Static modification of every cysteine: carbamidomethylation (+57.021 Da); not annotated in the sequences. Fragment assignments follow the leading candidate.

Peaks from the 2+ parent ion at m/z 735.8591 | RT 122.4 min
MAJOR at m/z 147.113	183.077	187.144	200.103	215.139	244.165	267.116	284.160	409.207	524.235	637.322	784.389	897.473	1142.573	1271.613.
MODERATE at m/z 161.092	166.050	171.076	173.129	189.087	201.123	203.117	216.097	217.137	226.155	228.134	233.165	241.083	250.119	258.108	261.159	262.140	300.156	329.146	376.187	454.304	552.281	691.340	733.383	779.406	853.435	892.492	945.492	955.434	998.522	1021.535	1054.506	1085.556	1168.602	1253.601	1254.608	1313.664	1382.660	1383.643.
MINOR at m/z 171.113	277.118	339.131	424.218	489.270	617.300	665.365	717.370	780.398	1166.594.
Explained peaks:
- y1 +K, 147.113
- y2 +D, 262.140
- y3 +F, 409.207
- y4 +D, 524.235
- y5 +L, 637.322
- y6 +F, 784.389
- y7 +L, 897.473
- y8 +T, 998.522
- y9 +S, 1085.556
- y10 +G, 1142.573
- y11 +E, 1271.613
- b2 +AQ, 200.103
- b3 +E, 329.146
- y11-H2O, 1253.601
- y12-NH3, 1382.660
- y12-H2O^2, 691.340
- b2-NH3, 183.077
- internal ST-CO, 161.092
- internal ST-H2O, 171.076
- internal TL-CO, 187.144
- internal ST, 189.087
- internal TL, 215.139
- internal LF-CO, 233.165
- internal QE, 258.108
- internal LF, 261.159
- internal FLD, 376.187
- internal LFLD, 489.270
- y11-H2O+i, 1254.608
Top hit: AQEGSTLFLDFDK, probability 99%
Chemical formula: C66H99N15O23
Error: -0.1 ppm
Explained intensity: 61%
Cleavages seen: 11 of 12
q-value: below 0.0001
Observed mass: 1469.704 Da

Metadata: Conditions of this sample: organism: Bdellovibrio bacteriovorus; material: cells; extract: whole cell extract; method: Q Exactive, HCD, 120 min gradient. Peptides were produced with trypsin as the protease. MS2 fragmentation method: HCD.